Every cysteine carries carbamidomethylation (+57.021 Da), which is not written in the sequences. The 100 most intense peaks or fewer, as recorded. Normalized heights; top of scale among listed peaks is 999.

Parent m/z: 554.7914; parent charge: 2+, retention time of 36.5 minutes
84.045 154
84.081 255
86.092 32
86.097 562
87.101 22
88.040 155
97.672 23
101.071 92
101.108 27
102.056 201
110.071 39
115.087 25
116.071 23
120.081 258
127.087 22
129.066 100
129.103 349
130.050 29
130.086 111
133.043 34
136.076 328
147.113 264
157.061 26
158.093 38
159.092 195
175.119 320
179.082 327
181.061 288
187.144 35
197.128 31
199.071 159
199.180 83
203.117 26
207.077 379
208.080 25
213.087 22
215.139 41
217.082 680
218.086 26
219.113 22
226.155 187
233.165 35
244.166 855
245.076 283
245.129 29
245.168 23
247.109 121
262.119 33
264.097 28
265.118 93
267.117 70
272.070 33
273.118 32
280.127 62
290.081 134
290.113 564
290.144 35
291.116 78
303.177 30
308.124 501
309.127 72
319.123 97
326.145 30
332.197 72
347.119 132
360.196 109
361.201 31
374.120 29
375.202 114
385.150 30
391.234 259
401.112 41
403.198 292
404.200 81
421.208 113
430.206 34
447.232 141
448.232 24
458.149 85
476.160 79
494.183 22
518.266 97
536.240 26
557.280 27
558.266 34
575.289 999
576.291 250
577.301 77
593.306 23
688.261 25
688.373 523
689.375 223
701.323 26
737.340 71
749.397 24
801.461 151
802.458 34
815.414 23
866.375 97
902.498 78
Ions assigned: y(1) +R = 175.119; y(2) +Q = 303.177; y(3) +G = 360.196; y(4) +S = 447.232; y(5) +A = 518.266; y(6) +G = 575.289; y(7) +I = 688.373; y(8) +L = 801.461; y(9) +T = 902.498; b(1) +(carb)-Y = 207.077; b(2) +T = 308.124; b(3) +L = 421.208; y(1)-NH3 = 158.093; y(4)-NH3 = 430.206; y(6)-H2O = 557.280; y(6)-NH3 = 558.266; b(2)-H2O = 290.113; b(3)-H2O = 403.198; a(1) = 179.082; a(2) = 280.127; int. GA = 129.066; int. TL-CO = 187.144; int. TL-H2O = 197.128; int. TL = 215.139; int. SGQ = 273.118; imm. Q-NH3 = 84.045; imm. L/I = 86.097; imm. Q = 101.071; imm. Y = 136.076; imm. L/I iso1 = 87.101; b(1) iso1 = 208.080; b(2)-H2O iso1 = 291.116; b(2) iso1 = 309.127; y(3) iso1 = 361.201; b(3)-H2O iso1 = 404.200; y(4) iso1 = 448.232; y(6) iso1 = 576.291; y(7) iso1 = 689.375; y(8) iso1 = 802.458
Proposed peptide: (carb)-YTLIGASGQR
P(correct): 0.99
Other possibilities: none
Modifications: carbamylation on the N-terminus; Monoisotopic mass: 1107.5673 Da; Error: +0.9 ppm; Intensity explained: 51%; Protein: Complement C3 (C3, P01024); Residues: 535-544; Protein's organism: Homo sapiens; Measured neutral mass: 1107.568 Da; Stretches of unproven order: none

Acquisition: Material from Homo sapiens was analysed. Conditions of this sample: material: lung tissue; clinical group: adjacent non-tumor lung; method: label-free LC-MS/MS, Q Exactive, basic reversed-phase fractionation; fraction: bRPLC fraction 03. The experiment used HCD for fragmentation.